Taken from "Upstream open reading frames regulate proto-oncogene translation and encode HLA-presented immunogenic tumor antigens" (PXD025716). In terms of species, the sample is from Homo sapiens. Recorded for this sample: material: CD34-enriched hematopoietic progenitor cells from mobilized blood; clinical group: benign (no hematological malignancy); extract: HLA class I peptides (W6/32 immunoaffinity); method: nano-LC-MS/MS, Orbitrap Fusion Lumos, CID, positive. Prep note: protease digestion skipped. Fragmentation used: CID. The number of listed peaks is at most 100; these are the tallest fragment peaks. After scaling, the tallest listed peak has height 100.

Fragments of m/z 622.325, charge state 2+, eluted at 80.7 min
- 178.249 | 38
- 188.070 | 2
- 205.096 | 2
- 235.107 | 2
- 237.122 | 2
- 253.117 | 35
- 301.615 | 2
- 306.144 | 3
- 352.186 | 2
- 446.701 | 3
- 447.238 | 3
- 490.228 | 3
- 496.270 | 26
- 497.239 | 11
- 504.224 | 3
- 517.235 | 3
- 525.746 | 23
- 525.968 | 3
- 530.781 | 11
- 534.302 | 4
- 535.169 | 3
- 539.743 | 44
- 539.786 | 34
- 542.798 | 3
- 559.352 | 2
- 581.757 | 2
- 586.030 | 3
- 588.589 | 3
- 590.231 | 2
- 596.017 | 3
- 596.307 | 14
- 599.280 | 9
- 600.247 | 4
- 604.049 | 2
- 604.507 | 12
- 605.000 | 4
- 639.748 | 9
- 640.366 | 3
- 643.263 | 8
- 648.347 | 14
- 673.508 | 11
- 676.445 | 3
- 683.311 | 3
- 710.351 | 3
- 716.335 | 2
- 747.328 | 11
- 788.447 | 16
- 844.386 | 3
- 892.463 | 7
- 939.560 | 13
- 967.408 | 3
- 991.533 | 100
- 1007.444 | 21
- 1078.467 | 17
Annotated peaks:
* 253.117 = y2
* 352.186 = y3
* 596.307 = y5
* 710.351 = y6
* 534.302 = b4
* 648.347 = b5
* 892.463 = b7
* 991.533 = b8
* 496.270 = b8²⁺
* 539.786 = b9²⁺
* 235.107 = y2-H2O
* 530.781 = b9-H2O²⁺
Candidate peptides: {"RTYINPFVSF": 0.99}
Modified residues: none
Molecular formula: C60H86N14O15
Theoretical neutral mass: 1242.6397 Da
Neutral mass: 1242.635 Da
Order not shown by the fragments: R1-I4, P6-F7